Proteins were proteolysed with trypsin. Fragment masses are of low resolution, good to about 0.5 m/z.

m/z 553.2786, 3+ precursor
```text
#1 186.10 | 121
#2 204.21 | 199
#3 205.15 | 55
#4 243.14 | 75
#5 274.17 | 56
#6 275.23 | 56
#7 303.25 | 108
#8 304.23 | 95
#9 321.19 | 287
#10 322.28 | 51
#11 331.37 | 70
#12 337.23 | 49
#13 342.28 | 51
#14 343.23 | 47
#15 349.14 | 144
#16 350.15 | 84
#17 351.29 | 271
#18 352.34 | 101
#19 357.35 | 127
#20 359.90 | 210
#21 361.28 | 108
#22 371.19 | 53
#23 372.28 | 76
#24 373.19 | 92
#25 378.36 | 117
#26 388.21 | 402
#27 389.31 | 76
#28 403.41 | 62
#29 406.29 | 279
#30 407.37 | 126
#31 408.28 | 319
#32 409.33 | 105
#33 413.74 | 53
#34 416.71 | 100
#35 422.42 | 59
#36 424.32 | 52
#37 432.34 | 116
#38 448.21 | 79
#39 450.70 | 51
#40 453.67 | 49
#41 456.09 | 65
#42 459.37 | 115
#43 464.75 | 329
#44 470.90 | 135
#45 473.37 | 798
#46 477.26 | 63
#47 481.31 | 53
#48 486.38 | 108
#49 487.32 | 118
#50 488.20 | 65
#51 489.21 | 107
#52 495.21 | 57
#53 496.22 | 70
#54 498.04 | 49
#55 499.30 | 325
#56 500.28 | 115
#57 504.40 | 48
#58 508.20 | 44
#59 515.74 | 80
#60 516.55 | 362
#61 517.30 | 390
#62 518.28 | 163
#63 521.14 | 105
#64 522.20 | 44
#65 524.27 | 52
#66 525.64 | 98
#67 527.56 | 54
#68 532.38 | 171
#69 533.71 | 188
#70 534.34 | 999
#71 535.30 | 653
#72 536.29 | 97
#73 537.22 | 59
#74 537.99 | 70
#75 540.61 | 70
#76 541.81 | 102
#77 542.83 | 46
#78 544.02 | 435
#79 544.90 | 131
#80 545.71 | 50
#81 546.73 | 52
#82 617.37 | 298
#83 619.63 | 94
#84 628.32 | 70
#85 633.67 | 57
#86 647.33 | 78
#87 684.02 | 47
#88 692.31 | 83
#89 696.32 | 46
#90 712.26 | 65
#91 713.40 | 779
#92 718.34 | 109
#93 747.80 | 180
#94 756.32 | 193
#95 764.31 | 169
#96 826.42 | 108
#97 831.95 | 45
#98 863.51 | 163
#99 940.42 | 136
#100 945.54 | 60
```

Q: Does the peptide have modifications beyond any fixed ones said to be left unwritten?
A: Yes, it carries oxidation on M12.

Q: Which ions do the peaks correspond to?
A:
mz,ion
349.14,b4
357.35,y6 2+
359.90,b8 2+
416.71,b9 2+
448.21,b5
470.90,y8 2+
473.37,b10 2+
534.34,y15 3+
541.81,y10 2+
628.32,b12 2+
647.33,b7
692.31,b13 2+
713.40,y6
718.34,b8
756.32,b15 2+
826.42,y7
940.42,y8
945.54,b10

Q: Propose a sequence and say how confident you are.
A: GGHPVQAANLYM[+15.9949]QGAK [high]

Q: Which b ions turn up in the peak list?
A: b4, b5, b7, b8, b9, b10, b12, b13 and b15.

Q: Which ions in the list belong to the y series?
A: y6, y7, y8, y10 and y15.

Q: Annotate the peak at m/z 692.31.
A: m/z 692.31: b13 2+, the first 13 residues (GGHPVQAANLYMQ), charge 2+.

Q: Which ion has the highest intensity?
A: That's y15 3+ at m/z 534.34, in other words the last 15 residues (GHPVQAANLYMQGAK), charge 3+.